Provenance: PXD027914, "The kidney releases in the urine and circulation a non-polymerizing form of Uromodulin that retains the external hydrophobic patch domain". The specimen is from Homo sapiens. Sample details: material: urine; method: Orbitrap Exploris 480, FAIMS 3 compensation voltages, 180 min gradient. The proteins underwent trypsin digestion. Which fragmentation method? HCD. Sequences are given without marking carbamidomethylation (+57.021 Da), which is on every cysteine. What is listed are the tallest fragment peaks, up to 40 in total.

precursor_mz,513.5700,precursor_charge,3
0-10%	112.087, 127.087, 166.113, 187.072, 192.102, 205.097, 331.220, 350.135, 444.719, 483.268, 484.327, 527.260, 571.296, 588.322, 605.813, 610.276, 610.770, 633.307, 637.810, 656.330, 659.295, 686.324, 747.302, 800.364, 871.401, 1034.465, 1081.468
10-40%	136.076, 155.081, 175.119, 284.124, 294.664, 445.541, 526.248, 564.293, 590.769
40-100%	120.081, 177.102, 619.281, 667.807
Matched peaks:
619.281	y10++
120.081	imm. F
177.102	a2
667.807	y11++
136.076	imm. Y
526.248	y8++
175.119	y1
590.769	y9++
155.081	PG internal
294.664	y4++
445.541	y11+++
284.124	PGE internal
444.719	y7++
800.364	y6-NH3
588.322	y4
166.113	y2++
127.087	PG-CO internal
871.401	y7-NH3
331.220	y2
610.770	y10-NH3++
659.295	y11-NH3++
112.087	imm. R-NH3
205.097	b2
350.135	GEY internal
686.324	y5-NH3
187.072	GE internal
610.276	y10-H2O++
571.296	y4-NH3
1034.465	y8-NH3
Sequence: GFPGEYANDQERR (confidence 99%)
Theoretical neutral mass: 1537.6910 Da; Matched intensity: 89%; Bond coverage: 8 of 12; From protein: Mannan-binding lectin serine protease 2 (MASP2, O00187); Protein positions: 34-46; Taxon: Homo sapiens; Neutral mass: 1537.688 Da; Order taken from the database: G1-F2, A7-D9, Q10-E11